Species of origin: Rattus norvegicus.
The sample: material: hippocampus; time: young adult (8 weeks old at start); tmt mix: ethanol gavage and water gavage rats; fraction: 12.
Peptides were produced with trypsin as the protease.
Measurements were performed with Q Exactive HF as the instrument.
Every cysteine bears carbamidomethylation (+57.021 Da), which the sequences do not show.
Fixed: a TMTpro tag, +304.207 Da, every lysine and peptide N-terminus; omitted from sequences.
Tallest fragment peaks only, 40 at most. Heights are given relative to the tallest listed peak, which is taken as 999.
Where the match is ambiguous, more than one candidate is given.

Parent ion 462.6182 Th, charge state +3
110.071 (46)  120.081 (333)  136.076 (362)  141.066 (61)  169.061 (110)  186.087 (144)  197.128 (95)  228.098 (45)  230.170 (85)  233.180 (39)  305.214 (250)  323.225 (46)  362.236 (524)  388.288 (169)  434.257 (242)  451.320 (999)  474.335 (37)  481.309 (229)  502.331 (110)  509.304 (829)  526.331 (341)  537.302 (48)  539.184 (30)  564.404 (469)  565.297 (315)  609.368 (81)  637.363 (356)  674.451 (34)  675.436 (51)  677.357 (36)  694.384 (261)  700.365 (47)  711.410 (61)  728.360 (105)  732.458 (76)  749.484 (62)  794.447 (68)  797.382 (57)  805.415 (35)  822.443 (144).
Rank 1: GFQGQLK
How sure: 0.99
PTMs: only the fixed ones
Calculated mass: 1384.8324 Da
Precursor error: +0.3 ppm
Share of listed intensity explained: 67%
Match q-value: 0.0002
Taxon: Rattus norvegicus
Order not shown by the fragments: none
Annotated peaks: 451.320 (y1); 564.404 (y2); 749.484 (y4); 362.236 (b1); 509.304 (b2); 637.363 (b3); 694.384 (b4); 822.443 (b5); 674.451 (y3-H2O); 675.436 (y3-NH3); 732.458 (y4-NH3); 677.357 (b4-NH3); 805.415 (b5-NH3); 481.309 (a2); 609.368 (a3); 794.447 (a5); 186.087 (internal-QG); 120.081 (immonium F); 305.214 (cleaved tag)